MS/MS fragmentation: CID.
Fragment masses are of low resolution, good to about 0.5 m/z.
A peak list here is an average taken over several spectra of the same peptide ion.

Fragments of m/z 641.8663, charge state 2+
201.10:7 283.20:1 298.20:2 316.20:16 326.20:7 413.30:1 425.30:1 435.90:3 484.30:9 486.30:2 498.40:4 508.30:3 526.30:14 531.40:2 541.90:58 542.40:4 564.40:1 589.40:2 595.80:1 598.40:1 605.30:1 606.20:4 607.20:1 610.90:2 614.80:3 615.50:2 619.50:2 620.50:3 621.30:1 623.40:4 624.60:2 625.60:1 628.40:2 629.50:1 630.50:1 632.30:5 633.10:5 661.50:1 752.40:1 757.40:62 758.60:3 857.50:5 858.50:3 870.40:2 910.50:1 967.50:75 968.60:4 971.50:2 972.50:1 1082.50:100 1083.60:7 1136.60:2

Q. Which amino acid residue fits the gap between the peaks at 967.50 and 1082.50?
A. The interval measures 115.00 and matches aspartate (D), residue mass 115.03.

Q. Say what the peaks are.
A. 757.40: y7; 870.40: y8 +I; 435.90: y8²⁺; 967.50: y9 +P; 484.30: y9²⁺; 1082.50: y10 +D; 541.90: y10²⁺; 201.10: b2 +TV; 316.20: b3 +D; 526.30: b5 +PI; 623.40: b6 +P; 1136.60: b11; 508.30: b5-H2O; 498.40: a5; 758.60: y7+i; 968.60: y9+i; 1083.60: y10+i

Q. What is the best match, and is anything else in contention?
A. TVDPIPEGTIIK
Match confidence: 99%
Alternative assignments: -

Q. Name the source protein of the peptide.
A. Uncharacterized protein C458.02c (SPAC458.02c, Q9P3W6), residues 327 to 338.